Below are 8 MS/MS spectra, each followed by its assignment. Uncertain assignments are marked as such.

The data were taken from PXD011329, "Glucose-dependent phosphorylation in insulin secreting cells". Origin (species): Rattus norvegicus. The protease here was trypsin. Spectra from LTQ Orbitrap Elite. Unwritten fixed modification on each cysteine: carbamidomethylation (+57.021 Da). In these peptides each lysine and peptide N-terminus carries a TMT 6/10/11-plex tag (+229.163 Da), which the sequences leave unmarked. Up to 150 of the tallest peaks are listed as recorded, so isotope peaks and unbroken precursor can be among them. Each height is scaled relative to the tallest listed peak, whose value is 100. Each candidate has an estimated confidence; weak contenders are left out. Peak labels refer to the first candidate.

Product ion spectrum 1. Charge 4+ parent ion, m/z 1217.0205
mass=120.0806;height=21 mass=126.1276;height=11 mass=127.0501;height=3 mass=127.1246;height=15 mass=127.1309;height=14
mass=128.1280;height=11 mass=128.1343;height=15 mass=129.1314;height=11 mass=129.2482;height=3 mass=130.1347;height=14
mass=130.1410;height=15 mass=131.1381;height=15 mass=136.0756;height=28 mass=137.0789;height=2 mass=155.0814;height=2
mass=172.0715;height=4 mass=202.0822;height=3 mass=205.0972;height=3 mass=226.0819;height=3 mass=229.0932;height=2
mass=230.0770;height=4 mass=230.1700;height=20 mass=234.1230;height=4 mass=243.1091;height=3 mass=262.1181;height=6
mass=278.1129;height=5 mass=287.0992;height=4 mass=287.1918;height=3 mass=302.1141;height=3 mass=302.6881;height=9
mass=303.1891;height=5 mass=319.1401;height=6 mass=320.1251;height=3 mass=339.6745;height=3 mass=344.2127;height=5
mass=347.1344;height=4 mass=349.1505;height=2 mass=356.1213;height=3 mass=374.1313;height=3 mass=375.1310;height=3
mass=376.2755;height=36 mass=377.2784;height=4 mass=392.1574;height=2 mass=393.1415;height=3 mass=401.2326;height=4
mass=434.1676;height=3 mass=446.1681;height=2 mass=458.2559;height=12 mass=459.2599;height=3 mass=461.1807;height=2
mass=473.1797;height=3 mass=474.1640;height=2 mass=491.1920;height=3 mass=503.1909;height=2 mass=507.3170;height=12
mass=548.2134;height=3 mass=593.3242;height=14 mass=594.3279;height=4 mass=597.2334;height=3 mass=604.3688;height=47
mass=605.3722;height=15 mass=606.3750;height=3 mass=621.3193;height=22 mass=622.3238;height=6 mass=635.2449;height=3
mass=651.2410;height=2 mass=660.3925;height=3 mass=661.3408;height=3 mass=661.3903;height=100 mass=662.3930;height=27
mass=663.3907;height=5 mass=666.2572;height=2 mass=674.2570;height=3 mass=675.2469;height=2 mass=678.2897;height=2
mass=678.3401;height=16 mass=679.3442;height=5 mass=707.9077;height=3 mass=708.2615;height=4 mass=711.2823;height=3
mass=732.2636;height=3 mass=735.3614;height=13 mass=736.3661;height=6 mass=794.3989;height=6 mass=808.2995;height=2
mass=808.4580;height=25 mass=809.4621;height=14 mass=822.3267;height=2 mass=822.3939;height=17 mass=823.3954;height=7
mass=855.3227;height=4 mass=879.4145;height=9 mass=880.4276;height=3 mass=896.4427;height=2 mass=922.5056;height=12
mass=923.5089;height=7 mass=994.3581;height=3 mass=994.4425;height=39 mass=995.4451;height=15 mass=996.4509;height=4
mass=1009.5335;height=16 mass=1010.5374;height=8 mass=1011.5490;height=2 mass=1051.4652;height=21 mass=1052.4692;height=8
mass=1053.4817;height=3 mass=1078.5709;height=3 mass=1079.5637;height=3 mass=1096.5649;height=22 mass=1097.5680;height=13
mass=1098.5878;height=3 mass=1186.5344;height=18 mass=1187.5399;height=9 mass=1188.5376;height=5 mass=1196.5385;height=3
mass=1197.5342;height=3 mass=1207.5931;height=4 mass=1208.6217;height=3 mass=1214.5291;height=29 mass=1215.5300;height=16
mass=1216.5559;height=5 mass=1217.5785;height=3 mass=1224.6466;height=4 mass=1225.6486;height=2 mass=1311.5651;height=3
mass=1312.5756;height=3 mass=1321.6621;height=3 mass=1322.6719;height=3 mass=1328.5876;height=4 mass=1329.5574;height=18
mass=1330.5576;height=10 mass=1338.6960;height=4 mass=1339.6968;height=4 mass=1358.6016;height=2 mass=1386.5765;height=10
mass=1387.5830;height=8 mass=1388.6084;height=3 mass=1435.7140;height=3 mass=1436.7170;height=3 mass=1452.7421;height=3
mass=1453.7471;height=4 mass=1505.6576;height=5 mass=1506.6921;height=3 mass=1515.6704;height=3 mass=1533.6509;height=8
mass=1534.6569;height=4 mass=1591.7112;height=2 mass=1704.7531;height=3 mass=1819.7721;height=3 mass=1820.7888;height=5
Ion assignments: nothing assigned
Candidate sequences: unidentified

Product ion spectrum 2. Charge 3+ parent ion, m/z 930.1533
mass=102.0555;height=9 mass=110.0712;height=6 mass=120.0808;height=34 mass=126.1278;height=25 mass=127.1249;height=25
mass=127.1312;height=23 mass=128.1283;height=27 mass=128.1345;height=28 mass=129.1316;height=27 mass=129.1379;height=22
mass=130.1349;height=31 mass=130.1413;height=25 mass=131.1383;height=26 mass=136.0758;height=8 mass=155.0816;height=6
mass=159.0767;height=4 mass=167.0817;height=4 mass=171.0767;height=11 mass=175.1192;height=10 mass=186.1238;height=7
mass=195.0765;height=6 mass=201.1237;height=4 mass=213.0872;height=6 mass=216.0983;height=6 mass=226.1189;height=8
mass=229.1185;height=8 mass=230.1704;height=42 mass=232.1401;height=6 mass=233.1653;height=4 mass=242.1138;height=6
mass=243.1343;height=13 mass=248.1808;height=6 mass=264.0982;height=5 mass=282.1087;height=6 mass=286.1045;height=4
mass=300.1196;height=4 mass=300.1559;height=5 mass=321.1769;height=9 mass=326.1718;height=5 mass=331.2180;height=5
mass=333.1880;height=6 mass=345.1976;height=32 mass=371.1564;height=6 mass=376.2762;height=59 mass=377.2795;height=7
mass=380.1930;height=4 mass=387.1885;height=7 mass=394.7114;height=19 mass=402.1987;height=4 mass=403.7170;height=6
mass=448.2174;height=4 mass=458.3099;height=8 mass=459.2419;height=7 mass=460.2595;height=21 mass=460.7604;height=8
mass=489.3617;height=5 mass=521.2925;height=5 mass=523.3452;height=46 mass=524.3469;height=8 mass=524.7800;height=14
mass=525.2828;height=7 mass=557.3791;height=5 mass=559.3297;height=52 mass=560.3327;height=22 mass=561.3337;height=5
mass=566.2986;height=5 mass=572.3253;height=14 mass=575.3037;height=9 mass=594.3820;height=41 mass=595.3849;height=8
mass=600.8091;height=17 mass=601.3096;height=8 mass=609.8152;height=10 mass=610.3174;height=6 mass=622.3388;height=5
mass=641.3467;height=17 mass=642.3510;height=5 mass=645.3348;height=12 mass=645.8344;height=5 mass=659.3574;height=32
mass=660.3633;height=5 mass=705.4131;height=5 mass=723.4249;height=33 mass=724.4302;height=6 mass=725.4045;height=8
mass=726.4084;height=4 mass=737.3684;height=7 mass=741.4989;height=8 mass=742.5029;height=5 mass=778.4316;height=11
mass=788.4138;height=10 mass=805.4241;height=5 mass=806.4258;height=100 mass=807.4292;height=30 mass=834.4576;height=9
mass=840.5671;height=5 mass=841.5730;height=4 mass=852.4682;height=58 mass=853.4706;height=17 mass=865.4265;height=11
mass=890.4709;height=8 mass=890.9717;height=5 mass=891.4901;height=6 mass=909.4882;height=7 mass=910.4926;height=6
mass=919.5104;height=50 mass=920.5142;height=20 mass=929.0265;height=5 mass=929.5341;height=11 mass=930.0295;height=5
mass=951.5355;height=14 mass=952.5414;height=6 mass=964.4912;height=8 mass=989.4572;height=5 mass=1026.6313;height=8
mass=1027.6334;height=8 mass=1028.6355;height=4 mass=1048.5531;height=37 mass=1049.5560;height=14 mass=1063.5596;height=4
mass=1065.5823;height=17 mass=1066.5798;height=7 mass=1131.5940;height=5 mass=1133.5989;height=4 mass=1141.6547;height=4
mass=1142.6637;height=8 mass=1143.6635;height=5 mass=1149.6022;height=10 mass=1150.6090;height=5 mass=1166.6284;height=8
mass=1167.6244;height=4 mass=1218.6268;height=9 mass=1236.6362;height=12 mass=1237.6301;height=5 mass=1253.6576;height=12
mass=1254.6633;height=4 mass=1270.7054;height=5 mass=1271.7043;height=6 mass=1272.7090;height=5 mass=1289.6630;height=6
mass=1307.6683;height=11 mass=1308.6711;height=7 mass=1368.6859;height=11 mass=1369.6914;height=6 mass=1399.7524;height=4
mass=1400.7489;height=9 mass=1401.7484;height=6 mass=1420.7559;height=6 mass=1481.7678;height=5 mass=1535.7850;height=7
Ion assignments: nothing assigned
Candidate sequences: unidentified

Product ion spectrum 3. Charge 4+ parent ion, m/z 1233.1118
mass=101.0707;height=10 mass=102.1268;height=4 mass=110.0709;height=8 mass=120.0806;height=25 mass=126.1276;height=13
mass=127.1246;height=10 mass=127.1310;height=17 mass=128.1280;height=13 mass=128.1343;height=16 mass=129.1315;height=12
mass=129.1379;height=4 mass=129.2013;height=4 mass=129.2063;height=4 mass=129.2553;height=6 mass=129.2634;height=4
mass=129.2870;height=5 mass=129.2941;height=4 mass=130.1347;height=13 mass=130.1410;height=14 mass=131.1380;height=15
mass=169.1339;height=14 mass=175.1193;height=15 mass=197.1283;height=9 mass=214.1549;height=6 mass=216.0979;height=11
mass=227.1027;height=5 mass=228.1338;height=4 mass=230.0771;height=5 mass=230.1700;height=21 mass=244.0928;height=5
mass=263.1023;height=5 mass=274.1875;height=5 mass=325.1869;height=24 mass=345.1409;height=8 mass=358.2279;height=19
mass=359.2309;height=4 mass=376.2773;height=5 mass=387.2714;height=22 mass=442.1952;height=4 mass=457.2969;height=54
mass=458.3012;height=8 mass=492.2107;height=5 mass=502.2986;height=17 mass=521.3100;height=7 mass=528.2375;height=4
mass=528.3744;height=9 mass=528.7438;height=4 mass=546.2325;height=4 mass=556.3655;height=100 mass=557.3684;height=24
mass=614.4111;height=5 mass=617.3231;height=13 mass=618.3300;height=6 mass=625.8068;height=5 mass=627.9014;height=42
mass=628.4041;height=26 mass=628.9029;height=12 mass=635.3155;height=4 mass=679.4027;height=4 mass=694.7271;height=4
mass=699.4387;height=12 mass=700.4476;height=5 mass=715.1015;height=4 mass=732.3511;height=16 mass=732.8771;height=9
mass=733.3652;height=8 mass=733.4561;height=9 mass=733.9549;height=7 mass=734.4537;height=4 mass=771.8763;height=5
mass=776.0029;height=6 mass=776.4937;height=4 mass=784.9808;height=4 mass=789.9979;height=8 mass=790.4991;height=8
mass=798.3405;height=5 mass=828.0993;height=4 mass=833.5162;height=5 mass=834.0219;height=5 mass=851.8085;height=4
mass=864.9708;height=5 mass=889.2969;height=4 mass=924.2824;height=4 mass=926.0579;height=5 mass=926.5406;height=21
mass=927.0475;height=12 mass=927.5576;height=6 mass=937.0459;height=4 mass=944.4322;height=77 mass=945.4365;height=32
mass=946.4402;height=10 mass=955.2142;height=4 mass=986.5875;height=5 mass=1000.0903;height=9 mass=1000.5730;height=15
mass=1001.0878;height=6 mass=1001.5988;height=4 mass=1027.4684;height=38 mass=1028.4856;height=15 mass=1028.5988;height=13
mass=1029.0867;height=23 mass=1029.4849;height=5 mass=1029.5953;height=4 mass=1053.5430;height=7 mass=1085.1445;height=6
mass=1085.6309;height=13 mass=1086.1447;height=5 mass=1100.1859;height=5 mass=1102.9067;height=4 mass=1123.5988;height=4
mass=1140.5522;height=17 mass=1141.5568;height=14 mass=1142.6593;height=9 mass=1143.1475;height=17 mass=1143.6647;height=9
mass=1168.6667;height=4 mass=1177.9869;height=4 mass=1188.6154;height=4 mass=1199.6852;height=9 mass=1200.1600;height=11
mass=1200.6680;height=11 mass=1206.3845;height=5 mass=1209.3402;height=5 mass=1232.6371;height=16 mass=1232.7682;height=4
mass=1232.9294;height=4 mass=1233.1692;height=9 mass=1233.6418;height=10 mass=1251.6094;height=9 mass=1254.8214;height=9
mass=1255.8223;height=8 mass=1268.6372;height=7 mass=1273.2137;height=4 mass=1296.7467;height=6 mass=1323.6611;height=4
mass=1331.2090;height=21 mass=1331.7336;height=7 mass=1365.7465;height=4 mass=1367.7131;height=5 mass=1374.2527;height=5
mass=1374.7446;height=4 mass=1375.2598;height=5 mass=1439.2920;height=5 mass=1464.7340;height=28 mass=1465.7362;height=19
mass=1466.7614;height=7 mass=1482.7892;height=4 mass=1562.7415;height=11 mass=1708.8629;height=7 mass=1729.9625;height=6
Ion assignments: nothing assigned
Candidate sequences: unidentified

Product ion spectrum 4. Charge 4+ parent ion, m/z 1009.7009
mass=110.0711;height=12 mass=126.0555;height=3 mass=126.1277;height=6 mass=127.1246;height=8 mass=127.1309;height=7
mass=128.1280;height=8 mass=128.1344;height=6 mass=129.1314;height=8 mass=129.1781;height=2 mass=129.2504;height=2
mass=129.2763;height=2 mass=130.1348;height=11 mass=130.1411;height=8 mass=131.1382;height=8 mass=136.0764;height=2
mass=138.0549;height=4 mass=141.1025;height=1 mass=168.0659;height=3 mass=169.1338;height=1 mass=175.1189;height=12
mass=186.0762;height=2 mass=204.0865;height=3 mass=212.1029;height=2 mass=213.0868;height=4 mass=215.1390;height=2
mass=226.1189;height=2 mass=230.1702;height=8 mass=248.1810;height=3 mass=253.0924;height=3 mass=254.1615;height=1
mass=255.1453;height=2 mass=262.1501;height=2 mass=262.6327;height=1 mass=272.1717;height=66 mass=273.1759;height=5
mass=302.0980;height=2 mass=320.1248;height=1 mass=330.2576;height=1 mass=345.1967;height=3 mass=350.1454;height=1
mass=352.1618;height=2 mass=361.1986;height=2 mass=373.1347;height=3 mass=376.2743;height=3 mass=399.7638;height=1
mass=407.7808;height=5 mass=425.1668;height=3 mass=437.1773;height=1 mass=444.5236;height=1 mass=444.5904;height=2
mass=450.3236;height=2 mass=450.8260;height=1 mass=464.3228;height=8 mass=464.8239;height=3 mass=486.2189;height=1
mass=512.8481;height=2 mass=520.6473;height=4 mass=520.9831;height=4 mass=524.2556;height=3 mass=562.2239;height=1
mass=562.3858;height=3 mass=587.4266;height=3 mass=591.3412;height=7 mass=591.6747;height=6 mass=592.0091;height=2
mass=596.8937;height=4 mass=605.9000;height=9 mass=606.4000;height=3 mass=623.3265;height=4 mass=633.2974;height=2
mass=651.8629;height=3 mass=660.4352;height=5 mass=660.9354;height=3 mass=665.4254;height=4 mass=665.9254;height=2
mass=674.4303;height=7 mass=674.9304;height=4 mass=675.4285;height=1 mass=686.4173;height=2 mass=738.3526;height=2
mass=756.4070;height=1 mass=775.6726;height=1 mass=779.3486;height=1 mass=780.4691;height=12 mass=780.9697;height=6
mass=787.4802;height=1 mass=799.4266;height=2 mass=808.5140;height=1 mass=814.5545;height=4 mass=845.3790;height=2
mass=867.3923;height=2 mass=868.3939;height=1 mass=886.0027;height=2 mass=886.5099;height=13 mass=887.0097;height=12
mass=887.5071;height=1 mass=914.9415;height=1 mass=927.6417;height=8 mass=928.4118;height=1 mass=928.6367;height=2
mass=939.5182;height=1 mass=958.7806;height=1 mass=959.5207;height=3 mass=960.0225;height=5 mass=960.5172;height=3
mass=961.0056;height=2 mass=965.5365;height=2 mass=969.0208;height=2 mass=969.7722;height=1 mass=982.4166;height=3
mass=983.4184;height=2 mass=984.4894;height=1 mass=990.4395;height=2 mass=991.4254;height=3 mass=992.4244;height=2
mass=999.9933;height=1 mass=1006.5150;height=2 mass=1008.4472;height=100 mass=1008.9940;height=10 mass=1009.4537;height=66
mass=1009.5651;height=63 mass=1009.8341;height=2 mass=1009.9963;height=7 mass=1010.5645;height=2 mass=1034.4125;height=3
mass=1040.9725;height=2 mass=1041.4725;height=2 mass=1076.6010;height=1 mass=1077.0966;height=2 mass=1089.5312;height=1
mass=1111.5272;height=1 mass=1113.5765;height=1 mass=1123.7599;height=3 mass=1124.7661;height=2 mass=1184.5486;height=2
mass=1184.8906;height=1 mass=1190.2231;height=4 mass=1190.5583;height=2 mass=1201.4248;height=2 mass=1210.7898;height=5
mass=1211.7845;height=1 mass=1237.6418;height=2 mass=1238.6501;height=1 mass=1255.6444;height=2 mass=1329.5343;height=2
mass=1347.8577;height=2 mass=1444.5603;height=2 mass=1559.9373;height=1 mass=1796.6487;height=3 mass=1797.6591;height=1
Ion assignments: nothing assigned
Candidate sequences: no reliable match

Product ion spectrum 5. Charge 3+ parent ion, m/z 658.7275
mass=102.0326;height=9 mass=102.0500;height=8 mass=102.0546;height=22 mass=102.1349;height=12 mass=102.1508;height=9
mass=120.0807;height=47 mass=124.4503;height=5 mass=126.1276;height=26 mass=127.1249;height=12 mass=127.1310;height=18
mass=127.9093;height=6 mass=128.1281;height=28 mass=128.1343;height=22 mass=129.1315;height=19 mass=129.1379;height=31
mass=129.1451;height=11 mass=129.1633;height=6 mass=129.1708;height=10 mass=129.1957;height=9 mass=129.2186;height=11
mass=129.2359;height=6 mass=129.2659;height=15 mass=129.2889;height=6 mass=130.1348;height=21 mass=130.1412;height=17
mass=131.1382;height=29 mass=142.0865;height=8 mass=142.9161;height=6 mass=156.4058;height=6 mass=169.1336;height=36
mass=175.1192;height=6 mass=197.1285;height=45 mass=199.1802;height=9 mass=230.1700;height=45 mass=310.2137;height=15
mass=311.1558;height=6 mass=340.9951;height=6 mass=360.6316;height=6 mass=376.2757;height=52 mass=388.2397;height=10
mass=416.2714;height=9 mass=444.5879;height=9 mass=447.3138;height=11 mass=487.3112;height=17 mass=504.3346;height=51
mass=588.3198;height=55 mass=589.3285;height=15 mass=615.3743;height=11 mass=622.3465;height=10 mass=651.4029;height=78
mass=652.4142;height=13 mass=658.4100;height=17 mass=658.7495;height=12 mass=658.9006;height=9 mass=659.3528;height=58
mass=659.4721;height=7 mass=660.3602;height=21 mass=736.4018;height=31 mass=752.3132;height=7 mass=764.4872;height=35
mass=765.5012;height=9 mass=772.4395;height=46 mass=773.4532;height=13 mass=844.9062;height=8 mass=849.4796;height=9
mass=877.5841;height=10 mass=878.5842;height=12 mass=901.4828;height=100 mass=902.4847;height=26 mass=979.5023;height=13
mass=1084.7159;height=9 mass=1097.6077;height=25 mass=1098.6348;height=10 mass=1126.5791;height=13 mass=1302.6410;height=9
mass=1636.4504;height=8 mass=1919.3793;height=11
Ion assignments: nothing assigned
Candidate sequences: not identified

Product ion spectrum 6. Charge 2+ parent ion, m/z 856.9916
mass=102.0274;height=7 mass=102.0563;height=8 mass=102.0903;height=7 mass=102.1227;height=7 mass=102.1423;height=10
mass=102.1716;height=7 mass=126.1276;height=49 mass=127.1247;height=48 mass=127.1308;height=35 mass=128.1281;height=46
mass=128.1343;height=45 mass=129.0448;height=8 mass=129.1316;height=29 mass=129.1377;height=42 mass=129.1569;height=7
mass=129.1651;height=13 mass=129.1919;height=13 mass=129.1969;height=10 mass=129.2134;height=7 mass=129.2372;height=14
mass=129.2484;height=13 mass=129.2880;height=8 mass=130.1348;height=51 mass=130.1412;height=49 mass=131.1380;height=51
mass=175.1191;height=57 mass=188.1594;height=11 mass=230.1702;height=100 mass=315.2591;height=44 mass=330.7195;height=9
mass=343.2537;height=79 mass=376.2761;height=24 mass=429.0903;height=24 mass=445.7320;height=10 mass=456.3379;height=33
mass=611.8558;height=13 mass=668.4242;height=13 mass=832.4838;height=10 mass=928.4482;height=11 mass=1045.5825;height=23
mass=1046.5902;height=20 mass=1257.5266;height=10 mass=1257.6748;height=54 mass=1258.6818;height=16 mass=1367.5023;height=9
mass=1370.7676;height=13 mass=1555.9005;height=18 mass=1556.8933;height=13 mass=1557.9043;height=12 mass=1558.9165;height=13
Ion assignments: y1 +R (175.12); y9 (1045.58); b1 +L (343.25); b2 +L (456.34); b4 +PD (668.42); a1 (315.26); whole tag (230.17); reporter ion (126.13); reporter ion (127.12); reporter ion (127.13); reporter ion (128.13); reporter ion (128.13); reporter ion (129.13); reporter ion (129.14); reporter ion (130.13); reporter ion (130.14); reporter ion (131.14); y9 13C (1046.59)
Candidate sequences:
1. LLPDTINSINLDR 80%

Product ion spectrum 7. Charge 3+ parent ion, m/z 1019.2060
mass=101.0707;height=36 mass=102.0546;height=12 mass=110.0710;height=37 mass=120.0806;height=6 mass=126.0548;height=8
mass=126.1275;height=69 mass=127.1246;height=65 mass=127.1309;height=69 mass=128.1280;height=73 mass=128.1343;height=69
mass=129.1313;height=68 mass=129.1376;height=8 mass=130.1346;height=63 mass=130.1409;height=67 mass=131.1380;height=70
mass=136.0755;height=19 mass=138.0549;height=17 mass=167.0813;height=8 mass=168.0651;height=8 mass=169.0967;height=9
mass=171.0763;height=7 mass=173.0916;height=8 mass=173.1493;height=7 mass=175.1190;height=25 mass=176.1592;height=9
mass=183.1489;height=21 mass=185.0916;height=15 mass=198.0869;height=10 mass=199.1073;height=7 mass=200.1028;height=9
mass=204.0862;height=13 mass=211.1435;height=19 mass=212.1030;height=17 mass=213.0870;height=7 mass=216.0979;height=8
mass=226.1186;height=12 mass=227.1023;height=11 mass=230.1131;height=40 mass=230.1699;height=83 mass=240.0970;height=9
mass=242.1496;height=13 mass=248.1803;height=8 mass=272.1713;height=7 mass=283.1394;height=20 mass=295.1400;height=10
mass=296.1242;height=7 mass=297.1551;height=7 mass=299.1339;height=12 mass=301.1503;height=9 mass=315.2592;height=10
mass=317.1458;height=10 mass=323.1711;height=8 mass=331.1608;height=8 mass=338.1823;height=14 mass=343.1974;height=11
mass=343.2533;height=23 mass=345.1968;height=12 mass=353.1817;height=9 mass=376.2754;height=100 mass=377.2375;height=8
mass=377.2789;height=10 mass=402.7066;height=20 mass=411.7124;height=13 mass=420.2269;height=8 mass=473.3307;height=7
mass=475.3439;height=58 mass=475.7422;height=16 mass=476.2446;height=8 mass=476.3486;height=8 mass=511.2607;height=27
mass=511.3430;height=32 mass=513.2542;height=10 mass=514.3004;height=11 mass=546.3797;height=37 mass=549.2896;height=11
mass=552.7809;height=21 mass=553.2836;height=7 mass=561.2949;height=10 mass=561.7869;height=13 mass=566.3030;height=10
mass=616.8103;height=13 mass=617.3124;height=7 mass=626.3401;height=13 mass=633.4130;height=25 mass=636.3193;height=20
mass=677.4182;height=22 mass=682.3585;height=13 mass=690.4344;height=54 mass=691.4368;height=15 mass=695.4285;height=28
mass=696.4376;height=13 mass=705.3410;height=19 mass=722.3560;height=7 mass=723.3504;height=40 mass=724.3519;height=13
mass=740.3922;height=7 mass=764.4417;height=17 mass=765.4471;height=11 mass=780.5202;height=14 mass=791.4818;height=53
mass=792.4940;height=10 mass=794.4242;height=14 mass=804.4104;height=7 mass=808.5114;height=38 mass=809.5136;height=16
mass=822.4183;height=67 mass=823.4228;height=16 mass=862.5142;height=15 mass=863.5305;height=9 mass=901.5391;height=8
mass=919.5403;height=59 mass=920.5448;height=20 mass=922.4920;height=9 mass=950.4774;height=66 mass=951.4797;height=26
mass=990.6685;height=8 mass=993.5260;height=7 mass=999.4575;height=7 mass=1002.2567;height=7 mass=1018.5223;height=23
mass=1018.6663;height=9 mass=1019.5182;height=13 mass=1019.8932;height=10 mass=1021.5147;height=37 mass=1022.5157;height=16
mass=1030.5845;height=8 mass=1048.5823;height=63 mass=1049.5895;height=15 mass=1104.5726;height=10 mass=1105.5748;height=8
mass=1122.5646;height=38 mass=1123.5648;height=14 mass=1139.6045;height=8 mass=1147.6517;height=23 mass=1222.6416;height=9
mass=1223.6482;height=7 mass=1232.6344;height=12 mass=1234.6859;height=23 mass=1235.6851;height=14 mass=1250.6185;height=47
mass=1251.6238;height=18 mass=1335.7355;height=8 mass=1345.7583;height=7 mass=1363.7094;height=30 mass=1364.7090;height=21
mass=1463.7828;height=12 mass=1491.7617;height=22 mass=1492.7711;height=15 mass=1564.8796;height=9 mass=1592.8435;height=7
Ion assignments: nothing assigned
Candidate sequences: none found

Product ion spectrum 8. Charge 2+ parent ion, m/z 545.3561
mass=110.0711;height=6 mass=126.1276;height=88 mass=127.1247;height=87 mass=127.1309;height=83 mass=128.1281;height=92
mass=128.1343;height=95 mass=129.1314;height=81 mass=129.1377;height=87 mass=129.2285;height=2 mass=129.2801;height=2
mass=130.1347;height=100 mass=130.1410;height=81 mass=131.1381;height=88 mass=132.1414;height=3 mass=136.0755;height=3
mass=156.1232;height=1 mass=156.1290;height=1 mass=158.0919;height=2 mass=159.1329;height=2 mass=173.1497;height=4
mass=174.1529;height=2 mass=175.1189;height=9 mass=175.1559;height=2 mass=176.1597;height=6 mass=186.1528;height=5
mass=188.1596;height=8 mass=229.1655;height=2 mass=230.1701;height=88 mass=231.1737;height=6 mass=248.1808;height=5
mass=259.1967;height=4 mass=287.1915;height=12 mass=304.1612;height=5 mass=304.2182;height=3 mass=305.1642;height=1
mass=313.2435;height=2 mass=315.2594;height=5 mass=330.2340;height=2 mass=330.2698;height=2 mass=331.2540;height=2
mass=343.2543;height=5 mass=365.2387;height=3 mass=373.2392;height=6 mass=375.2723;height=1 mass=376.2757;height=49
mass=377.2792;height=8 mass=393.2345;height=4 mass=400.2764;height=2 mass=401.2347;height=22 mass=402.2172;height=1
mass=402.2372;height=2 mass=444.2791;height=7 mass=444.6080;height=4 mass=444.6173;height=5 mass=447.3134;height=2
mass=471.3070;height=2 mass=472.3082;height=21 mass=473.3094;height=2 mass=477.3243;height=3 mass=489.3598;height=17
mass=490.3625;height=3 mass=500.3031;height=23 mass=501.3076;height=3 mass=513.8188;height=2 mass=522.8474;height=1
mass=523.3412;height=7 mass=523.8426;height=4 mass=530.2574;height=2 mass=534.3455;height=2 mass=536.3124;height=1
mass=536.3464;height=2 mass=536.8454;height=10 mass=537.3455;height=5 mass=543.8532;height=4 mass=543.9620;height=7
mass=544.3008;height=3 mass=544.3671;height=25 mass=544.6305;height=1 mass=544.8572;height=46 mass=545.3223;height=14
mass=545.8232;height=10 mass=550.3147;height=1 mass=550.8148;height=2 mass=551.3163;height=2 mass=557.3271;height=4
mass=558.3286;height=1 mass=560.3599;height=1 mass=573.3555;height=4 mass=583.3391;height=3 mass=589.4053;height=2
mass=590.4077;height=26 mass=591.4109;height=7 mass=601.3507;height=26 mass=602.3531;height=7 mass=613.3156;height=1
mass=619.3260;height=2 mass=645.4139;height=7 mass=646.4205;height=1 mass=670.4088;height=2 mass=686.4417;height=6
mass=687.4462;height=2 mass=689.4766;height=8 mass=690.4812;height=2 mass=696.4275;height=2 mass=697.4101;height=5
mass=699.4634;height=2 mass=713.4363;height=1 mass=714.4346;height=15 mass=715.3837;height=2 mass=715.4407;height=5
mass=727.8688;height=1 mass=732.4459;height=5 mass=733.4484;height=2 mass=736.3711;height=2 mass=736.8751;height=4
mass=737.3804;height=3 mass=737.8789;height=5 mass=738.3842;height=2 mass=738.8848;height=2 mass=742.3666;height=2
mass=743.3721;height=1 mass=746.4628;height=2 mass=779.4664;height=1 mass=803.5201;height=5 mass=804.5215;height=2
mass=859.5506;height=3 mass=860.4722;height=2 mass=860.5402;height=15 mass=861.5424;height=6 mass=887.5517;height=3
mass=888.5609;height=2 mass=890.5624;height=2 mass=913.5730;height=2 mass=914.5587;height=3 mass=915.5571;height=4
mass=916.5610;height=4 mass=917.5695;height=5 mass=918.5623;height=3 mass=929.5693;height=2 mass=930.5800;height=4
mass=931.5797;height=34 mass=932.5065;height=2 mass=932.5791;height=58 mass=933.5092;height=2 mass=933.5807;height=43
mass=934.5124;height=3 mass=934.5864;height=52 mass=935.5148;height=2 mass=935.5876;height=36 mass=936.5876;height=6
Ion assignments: nothing assigned
Candidate sequences: no peptide assigned